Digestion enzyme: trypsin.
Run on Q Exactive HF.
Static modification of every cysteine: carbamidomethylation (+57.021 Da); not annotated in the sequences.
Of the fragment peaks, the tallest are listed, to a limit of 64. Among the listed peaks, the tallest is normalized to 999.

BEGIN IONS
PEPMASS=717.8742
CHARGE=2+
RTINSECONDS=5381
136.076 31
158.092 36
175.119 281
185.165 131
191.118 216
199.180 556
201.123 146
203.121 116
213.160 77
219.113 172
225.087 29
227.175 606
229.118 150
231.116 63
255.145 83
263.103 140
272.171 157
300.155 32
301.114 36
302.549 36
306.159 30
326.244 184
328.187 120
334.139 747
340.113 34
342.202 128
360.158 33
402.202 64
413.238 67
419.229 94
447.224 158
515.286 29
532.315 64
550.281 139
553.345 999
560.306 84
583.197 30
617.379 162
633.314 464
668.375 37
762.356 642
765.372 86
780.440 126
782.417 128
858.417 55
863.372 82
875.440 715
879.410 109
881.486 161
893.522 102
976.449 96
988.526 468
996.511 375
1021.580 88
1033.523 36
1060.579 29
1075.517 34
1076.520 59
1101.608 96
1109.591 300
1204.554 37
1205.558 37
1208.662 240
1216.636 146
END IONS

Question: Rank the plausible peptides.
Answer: AFDLLIEGQCLR, almost certain

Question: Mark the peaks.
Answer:
334.139: b3+
875.440: y7+
762.356: y6+
988.526: y8+
633.314: y5+
175.119: y1+
191.118: a2+
219.113: b2+
447.224: b4+
1216.636: y10+
342.202: internal DLL
1101.608: y9+
419.229: a4+
560.306: b5+
413.238: internal LIEG
532.315: a5+
858.417: y7-NH3+
158.092: y1-NH3+
300.155: internal IEG